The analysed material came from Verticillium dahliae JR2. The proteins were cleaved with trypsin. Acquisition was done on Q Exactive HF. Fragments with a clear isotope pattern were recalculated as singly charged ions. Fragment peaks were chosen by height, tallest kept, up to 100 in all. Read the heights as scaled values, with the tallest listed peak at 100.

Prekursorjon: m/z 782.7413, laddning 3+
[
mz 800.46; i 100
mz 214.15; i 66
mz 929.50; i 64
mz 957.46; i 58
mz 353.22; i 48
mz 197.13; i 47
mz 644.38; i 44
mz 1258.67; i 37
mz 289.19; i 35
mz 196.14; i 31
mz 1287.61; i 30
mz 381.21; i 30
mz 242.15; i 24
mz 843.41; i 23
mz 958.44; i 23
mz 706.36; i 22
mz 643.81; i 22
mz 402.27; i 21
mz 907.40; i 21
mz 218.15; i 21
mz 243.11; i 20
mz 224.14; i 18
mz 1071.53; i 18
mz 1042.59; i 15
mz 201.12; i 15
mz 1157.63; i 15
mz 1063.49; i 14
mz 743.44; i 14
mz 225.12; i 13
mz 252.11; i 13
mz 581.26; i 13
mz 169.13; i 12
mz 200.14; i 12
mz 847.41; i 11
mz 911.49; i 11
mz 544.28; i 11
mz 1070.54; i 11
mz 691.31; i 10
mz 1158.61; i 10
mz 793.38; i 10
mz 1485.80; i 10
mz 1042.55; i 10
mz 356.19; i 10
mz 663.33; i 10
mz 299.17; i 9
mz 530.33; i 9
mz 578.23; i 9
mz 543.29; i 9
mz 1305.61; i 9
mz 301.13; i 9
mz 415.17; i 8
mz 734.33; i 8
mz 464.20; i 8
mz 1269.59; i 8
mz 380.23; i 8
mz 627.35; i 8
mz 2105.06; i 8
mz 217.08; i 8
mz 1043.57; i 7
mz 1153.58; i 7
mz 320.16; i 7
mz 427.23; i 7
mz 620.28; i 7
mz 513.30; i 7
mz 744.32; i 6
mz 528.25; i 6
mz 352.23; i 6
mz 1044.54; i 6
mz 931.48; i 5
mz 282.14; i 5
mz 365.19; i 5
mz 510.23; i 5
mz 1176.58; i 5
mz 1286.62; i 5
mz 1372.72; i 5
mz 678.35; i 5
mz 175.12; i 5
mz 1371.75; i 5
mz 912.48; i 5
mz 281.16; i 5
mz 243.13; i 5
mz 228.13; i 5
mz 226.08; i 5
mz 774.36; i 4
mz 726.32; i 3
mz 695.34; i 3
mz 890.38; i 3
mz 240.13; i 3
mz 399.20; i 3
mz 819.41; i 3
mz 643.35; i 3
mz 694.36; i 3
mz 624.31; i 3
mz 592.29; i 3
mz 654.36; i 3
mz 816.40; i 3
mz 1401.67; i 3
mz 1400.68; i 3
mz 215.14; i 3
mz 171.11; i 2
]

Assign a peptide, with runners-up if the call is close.
QLGVYYHNITDIEGVNQLAAK 99%

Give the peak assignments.
800.46 → y8+
214.15 → a2+
929.50 → y9+
957.46 → b8-H2O+
197.13 → internal-IT-H2O
1258.67 → y12+
289.19 → y3+
1287.61 → b11-NH3+
381.21 → b4-NH3+
242.15 → b2+
843.41 → b7-H2O+
958.44 → b8-NH3+
706.36 → b6-H2O+
643.81 → b11-H2O++
402.27 → y4+
218.15 → y2+
243.11 → internal-NQ
224.14 → b2-H2O+
1071.53 → b9-NH3+
1042.59 → y10+
201.12 → y2-NH3+
1157.63 → y11+
743.44 → y7+
225.12 → b2-NH3+
252.11 → internal-HN
200.14 → y2-H2O+
911.49 → y9-H2O+
544.28 → b5-NH3+
1070.54 → b9-H2O+
793.38 → b14-H2O++
1485.80 → y14+
356.19 → internal-NQL
299.17 → b3+
530.33 → y5+
543.29 → b5-H2O+
301.13 → internal-YH
415.17 → internal-YHN
464.20 → internal-YYH
380.23 → b4-H2O+
627.35 → y6-NH3+
2105.06 → y19+
217.08 → internal-TD
320.16 → internal-GVY
427.23 → internal-NQLA
513.30 → y5-NH3+
1044.54 → y19-NH3++
282.14 → b3-NH3+
365.19 → internal-HNI
1286.62 → b11-H2O+
1371.75 → y13+
912.48 → y9-NH3+
281.16 → b3-H2O+
243.13 → internal-IE
228.13 → internal-NI
399.20 → internal-GVNQ
1400.68 → b12-NH3+
215.14 → internal-IT
171.11 → internal-LG

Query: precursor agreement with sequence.
Calc. m/z 782.7411, error +0.2 ppm.

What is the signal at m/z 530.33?
mz=530.33; ion=y5+; description=the last 5 residues (QLAAK), charge 1+

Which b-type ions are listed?
b2 and b3.